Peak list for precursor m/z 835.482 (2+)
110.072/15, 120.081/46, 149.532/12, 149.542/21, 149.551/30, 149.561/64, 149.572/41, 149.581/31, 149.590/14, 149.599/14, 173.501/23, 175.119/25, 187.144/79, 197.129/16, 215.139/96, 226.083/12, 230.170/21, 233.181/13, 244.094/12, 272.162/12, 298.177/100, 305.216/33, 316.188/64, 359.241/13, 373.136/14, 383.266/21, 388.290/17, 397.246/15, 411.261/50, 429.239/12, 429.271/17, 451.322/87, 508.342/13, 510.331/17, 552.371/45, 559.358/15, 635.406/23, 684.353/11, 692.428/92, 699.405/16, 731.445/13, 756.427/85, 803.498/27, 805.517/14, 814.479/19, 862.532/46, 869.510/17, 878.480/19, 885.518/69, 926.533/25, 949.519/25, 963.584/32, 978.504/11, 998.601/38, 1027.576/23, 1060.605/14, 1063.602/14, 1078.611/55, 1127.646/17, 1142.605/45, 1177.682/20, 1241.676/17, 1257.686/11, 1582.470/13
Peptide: TLTIVDTGIGM[+15.9949]TK[+304.2071] (0.45) or TLTLVDTGIGM[+15.9949]TK[+304.2071] (0.45)
I/L variants: identical fragment masses.
Neutral mass: 1668.949 Da
Assignments under the best match:
ion	m/z
a2	187.144
b2-H2O	197.129
b2	215.139
TGI internal	272.162
b3-H2O	298.177
tag ion	305.216
b3	316.188
b4-H2O	411.261
TIVD internal	429.239
b4	429.271
y1	451.322
b5-H2O	510.331
y2	552.371
y3-CH4SO	635.406
y4-CH4SO	692.428
y3	699.405
y4	756.427
y5-CH4SO	805.517
y6-CH4SO	862.532
y5	869.510
y6	926.533
y7-CH4SO	963.584
y7	1027.576
y8-CH4SO	1078.611
y8	1142.605
y9-CH4SO	1177.682
y9	1241.676

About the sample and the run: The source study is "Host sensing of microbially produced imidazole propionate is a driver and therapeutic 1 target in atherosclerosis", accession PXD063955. Sample from Mus musculus. Enzyme used for proteolysis: trypsin. How were the spectra acquired? On Orbitrap Fusion, using HCD.